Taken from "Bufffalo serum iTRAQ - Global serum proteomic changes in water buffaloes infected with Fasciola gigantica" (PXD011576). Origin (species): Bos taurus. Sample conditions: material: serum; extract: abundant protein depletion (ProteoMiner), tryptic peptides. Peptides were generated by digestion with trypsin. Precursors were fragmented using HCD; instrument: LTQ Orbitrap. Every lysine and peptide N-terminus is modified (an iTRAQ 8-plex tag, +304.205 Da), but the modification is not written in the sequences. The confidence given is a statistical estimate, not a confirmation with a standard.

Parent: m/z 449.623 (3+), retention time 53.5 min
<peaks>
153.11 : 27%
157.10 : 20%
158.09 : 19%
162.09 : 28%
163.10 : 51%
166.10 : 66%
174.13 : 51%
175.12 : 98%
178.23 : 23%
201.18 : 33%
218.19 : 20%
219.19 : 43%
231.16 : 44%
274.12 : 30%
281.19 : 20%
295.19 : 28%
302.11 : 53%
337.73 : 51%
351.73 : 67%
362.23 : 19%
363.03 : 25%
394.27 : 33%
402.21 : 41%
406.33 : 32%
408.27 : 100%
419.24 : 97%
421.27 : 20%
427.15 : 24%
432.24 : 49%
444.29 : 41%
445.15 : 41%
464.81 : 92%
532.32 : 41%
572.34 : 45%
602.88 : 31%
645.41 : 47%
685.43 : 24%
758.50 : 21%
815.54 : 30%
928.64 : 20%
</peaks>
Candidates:
- RQILLPFR [0.99]
Modified residues: only the fixed ones
Molecular formula: C56[13C]7H107N18[15N]O13
Theoretical neutral mass: 1345.8501 Da
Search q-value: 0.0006
Labelled peaks: {"175.12": "y1 +R", "419.24": "y3 +PF", "532.32": "y4 +L", "645.41": "y5 +L", "758.50": "y6 +I", "231.16": "b1^2+ +R", "295.19": "b2^2+ +Q", "351.73": "b3^2+ +I", "815.54": "b4 +L", "408.27": "b4^2+", "928.64": "b5 +L", "464.81": "b5^2+", "158.09": "y1-NH3", "402.21": "y3-NH3", "572.34": "b2-NH3", "685.43": "b3-NH3"}